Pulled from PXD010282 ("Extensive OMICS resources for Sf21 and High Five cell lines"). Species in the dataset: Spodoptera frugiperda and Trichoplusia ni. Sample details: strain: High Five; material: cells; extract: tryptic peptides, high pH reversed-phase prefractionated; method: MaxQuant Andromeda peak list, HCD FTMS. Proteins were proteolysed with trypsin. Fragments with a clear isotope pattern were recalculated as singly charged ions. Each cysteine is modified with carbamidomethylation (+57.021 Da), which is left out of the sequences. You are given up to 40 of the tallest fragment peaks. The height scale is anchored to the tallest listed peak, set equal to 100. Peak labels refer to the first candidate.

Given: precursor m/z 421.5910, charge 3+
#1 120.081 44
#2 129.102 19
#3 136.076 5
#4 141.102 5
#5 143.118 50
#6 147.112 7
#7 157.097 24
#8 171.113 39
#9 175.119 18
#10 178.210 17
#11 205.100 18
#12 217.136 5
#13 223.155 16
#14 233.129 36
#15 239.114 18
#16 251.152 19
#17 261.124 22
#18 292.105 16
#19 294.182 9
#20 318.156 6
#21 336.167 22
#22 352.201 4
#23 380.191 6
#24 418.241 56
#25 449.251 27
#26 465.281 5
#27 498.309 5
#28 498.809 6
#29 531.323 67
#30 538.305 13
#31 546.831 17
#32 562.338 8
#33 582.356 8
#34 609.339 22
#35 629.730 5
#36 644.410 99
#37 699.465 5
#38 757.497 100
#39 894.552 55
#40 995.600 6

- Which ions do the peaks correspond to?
  175.119 (y1 +R); 418.241 (y4 +SVG); 531.323 (y5 +L); 644.410 (y6 +L); 757.497 (y7 +L); 894.552 (y8 +H); 995.600 (y9 +T); 498.309 (y9++); 546.831 (y10++ +P); 171.113 (b2 +VA); 143.118 (a2); 129.102 (int(VG-CO)); 157.097 (int(VG)); 223.155 (int(HL-CO)); 239.114 (int(TH)); 251.152 (int(HL)); 318.156 (int(PTH-H2O)); 336.167 (int(PTH)); 352.201 (int(THL)); 449.251 (int(PTHL)); 465.281 (int(THLL)); 562.338 (int(PTHLL)); 498.809 (y9++ M+1)

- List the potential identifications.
  VAPTHLLLSVGR (99%)

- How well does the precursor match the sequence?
  The error is +0.4 ppm, given a calculated m/z of 421.5908.

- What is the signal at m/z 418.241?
  For m/z 418.241, the assignment is y4: the last 4 residues (SVGR), charge 1+.